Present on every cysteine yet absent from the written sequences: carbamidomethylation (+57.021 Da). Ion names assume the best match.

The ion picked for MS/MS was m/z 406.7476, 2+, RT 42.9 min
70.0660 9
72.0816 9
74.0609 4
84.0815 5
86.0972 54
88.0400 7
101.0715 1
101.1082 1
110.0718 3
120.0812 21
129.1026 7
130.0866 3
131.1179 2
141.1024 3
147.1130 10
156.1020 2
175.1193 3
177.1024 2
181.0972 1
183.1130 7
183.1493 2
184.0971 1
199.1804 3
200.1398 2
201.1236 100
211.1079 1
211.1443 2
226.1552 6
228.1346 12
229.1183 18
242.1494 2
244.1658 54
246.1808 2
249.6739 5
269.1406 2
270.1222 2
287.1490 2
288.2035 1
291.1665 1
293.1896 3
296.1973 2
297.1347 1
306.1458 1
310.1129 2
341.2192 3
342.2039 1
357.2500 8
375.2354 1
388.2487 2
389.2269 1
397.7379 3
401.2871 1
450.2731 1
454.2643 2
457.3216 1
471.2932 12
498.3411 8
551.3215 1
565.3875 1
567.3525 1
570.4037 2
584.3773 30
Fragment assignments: immonium P 70.07, immonium K-NH3 84.08, immonium L/I 86.10, a1 88.04, immonium K 101.11, y1-H2O 129.10, y1-NH3 130.09, y1 147.11, int(LP-CO) 183.15, int(LN-CO) 200.14, a2 201.12, b2-H2O 211.11, int(LP) 211.14, y2-H2O 226.16, int(LN) 228.13, b2 229.12, y2 244.17, int(LLN) 341.22, b3 342.20, y3 357.25, y4-NH3 454.26, y4 471.29, b5-H2O 551.32, y5-NH3 567.35, y5 584.38
Rank 1: DLLNLPK (99%)
PTMs: none
Formula: C37H65N9O11
Calculated monoisotopic mass: 811.4804 Da
Intensity explained: 76%
Bonds covered: 5 of 6
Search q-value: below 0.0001
Precursor neutral mass: 811.481 Da
Order not shown by the fragments: D1-L2

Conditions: Sample species: Photorhabdus laumondii. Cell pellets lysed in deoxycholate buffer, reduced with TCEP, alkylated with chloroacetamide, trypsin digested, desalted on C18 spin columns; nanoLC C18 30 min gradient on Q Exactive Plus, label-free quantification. The enzyme used for digestion was trypsin.